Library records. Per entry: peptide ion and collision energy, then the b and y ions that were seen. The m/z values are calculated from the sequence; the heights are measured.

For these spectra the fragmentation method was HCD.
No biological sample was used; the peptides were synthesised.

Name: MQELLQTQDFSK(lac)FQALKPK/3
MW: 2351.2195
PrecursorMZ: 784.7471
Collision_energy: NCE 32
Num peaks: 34
147.11 25 y1
244.17 100 y2
260.11 93 b2
372.26 43 y3
389.15 66 b3
416.26 5 y7++
485.34 7 y4
502.23 18 b4
516.32 2 y8++
556.38 17 y5
615.32 6 b5
633.37 11 y10++
684.44 17 y6
690.88 4 y11++
743.38 2 b6
754.91 5 y12++
761.37 4 b12++
805.43 23 y13++
831.51 31 y7
844.42 1 b7
869.46 16 y14++
926.00 15 y15++
982.55 10 y16++
1031.62 6 y8
1047.07 15 y17++
1087.51 2 b9
1103.56 3 b18++
1111.10 2 y18++
1118.66 23 y9
1265.73 13 y10
1380.75 18 y11
1508.81 12 y12
1609.86 11 y13
1737.92 1 y14

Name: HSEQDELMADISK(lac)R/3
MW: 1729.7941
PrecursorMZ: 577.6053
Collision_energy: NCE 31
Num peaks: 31
175.12 61 y1
225.10 16 b2
231.64 1 y3++
288.18 12 y4++
299.12 5 b5++
354.14 7 b3
363.64 12 b6++
375.24 21 y2
381.21 6 y6++
420.18 2 b7++
446.73 3 y7++
462.27 90 y3
482.20 12 b4
485.70 5 b8++
521.22 3 b9++
567.79 8 y9++
575.35 68 y4
597.23 32 b5
625.31 1 y10++
678.79 2 b12++
689.34 1 y11++
690.38 100 y5
726.27 98 b6
761.42 96 y6
839.35 87 b7
892.46 36 y7
970.39 13 b8
1005.54 3 y8
1041.43 1 b9
1156.46 9 b10
1269.54 2 b11

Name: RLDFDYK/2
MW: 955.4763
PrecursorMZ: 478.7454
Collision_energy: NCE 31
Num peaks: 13
147.11 45 y1
266.65 1 b4++
270.19 2 b2
310.18 59 y2
324.16 1 b5++
385.22 15 b3
425.20 2 y3
532.29 8 b4
572.27 4 y4
647.31 100 b5
687.30 1 y5
800.38 2 y6
810.38 11 b6

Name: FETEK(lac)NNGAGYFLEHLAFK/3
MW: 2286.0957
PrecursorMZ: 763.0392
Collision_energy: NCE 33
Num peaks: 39
147.11 41 y1
183.11 3 y3++
277.12 100 b2
294.18 37 y2
308.18 5 y5++
365.22 42 y3
378.17 17 b3
429.25 8 y7++
468.21 3 b7++
478.30 28 y4
496.72 11 b8++
502.78 19 y8++
507.21 3 b4
584.31 4 y9++
612.82 16 y10++
615.36 57 y5
642.28 4 b11++
648.34 5 y11++
676.85 8 y12++
707.32 4 b5
733.88 12 y13++
744.40 54 y6
790.90 13 y14++
821.37 5 b6
857.49 67 y7
890.95 21 y15++
935.41 4 b7
992.43 3 b8
1004.56 79 y8
1006.00 11 y17++
1070.52 4 y18++
1071.00 4 b18++
1120.49 7 b10
1167.62 19 y9
1224.64 78 y10
1295.68 21 y11
1352.70 27 y12
1466.74 14 y13
1580.79 12 y14

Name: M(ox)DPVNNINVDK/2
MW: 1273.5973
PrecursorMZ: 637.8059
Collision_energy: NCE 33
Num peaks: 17
147.11 34 y1
262.14 31 y2
263.07 59 b2
360.12 12 b3
361.21 12 y3
459.19 5 b4
475.25 35 y4
506.77 57 y9++
564.29 4 y10++
573.23 3 b5
588.34 16 y5
687.28 3 b6
702.38 21 y6
816.42 74 y7
915.49 28 y8
1012.54 100 y9
1127.57 10 y10